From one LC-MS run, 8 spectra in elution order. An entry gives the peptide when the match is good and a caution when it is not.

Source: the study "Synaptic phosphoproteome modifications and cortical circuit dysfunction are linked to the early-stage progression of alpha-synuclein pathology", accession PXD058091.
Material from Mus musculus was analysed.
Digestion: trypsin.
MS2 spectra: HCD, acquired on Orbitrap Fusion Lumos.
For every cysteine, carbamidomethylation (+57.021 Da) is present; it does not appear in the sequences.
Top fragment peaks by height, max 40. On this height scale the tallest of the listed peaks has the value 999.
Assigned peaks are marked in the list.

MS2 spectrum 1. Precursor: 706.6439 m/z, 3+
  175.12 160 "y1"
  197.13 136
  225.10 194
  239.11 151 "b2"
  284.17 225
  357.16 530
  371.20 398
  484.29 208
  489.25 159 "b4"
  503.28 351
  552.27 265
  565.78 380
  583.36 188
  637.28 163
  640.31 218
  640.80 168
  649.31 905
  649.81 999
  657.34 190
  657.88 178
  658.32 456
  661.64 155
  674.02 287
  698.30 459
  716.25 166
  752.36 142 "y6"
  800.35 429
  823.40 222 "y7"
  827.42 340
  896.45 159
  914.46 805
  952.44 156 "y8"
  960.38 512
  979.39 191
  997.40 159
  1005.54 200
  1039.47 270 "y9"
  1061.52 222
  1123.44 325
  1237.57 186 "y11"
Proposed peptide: HTLHHSS[Phospho]PTSEAEDFVSR as its M+1 isotope
Probability correct: 70%
Could also be: HTLHHS[Phospho]SPTSEAEDFVSR as its M+1 isotope - 20%
The fragments leave the site open.
From protein: Netrin receptor UNC5A (Unc5a, Q8K1S4)
Taxon: Mus musculus
Observed mass: 2116.910 Da (M+1 peak)

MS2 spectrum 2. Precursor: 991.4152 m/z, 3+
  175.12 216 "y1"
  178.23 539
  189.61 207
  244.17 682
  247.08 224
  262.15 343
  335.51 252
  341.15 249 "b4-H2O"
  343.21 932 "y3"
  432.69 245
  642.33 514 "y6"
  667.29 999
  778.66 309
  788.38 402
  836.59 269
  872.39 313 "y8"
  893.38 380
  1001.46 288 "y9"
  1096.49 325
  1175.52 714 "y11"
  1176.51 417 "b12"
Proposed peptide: AASETESLDQGSEPS[Phospho]QVSSETEPSDPAR as its M+1 isotope
Probability correct: 35%
Could also be: AASETESLDQGS[Phospho]EPSQVSSETEPSDPAR as its M+1 isotope - 15%; AASETES[Phospho]LDQGSEPSQVSSETEPSDPAR as its M+1 isotope - 15%; AAS[Phospho]ETESLDQGSEPSQVSSETEPSDPAR as its M+1 isotope - 10%; another sequence or form - 25%
The fragments leave the site open.
Observed mass: 2971.224 Da (M+1 peak)

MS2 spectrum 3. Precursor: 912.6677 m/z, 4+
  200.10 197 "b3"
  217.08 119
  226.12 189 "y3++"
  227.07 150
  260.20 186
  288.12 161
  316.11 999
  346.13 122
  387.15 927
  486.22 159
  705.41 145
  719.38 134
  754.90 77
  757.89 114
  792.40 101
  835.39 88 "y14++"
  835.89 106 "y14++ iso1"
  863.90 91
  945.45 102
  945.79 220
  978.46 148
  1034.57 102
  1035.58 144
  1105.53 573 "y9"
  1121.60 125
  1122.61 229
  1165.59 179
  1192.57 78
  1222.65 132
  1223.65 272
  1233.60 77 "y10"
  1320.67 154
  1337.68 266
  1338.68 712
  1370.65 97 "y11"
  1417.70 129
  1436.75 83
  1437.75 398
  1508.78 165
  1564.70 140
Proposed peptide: AGAASEEVPQTSLS[Phospho]SARPGTPSDHQPQEATQFER as its M+1 isotope
Probability correct: 50%
Could also be: another sequence or form - 50%
Observed mass: 3646.642 Da (M+1 peak)

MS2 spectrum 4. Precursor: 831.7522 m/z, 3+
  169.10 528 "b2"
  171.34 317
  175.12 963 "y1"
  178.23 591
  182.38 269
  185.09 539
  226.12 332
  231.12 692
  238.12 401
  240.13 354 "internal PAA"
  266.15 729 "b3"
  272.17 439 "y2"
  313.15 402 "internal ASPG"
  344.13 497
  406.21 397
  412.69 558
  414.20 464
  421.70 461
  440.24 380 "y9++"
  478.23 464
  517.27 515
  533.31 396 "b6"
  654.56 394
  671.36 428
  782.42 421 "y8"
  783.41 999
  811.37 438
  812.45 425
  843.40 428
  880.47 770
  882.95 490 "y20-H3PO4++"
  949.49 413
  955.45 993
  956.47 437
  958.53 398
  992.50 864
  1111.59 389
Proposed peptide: APPGPLPPAASPGPPAAS[Phospho]PPAAPSSPR as its M+1 isotope
Probability correct: 60%
Could also be: APPGPLPPAAS[Phospho]PGPPAASPPAAPSSPR as its M+1 isotope - 20%; another sequence or form - 20%
The fragments leave the site open.
Observed mass: 2492.235 Da (M+1 peak)

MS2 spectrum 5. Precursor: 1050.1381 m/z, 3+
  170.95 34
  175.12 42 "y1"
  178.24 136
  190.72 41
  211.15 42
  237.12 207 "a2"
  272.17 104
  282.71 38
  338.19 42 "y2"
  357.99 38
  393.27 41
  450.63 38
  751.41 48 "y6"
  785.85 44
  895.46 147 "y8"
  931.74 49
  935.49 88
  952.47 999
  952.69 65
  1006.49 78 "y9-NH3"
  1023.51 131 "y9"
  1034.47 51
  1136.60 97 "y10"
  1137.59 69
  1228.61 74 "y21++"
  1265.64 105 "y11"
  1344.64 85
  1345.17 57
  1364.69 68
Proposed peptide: TYYS[Phospho]PVYRS[Phospho]PNHGTVELQGSQTALYR as its M+1 isotope
Probability correct: 25%
Could also be: T[Phospho]YYSPVYRS[Phospho]PNHGTVELQGSQTALYR as its M+1 isotope - 10%; T[Phospho]YYS[Phospho]PVYRSPNHGTVELQGSQTALYR as its M+1 isotope - 10%; TY[Phospho]YSPVYRS[Phospho]PNHGTVELQGSQTALYR as its M+1 isotope - 5%; another sequence or form - 50%
The fragments leave the site open.
Observed mass: 3147.392 Da (M+1 peak)

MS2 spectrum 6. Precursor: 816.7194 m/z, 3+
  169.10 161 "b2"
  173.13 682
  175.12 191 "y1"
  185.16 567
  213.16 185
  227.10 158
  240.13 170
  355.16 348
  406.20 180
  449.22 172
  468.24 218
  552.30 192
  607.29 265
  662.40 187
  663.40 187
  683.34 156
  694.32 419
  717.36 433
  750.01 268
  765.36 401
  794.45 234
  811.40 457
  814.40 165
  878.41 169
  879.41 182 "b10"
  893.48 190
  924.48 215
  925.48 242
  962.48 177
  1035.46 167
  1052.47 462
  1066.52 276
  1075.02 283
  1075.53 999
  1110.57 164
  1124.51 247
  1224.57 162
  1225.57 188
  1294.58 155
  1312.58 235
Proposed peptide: APPAGDEALGGYGAPPAGKGGKGES[Phospho]R as its M+1 isotope
Probability correct: 15%
Could also be: SLRADDINSGYM[Oxidation]TDGGLNLYTR - 15%; another sequence or form - 70%
The fragments do not clearly separate these candidates.
Observed mass: 2447.136 Da (M+1 peak)

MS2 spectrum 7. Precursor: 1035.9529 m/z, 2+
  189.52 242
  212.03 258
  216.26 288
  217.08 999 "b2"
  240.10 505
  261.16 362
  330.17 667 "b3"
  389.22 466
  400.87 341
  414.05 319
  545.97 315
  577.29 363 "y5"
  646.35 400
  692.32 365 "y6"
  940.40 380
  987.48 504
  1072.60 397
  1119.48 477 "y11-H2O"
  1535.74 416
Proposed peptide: SELFY[Phospho]TLN[Deamidated]GSSVDSQQSK
Probability correct: 35%
Could also be: SELFY[Phospho]TLNGSSVDSQQSK as its M+1 isotope - 10%; SELFYT[Phospho]LNGSSVDSQQSK as its M+1 isotope - 10%; another sequence or form - 45%
Observed mass: 2069.891 Da

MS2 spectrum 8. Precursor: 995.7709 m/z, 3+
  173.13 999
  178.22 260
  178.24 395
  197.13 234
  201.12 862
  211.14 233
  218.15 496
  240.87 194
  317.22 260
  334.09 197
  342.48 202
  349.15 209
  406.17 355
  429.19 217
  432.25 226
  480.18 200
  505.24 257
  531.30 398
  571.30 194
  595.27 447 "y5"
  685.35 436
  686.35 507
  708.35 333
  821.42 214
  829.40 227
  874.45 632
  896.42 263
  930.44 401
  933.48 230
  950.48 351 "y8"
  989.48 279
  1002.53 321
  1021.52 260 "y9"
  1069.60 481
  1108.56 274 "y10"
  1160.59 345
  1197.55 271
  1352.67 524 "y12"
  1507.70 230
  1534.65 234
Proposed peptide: MVCDVVS[Phospho]RMEDTEPFSAELLSAMMR as its M+1 isotope
Probability correct: 65%
Could also be: MVCDVVSRMEDT[Phospho]EPFSAELLSAMMR as its M+1 isotope - 20%
The fragments leave the site open.
From protein: Guanine nucleotide-binding protein G(o) subunit alpha (Gnao1, P18872)
Taxon: Mus musculus
Observed mass: 2984.291 Da (M+1 peak)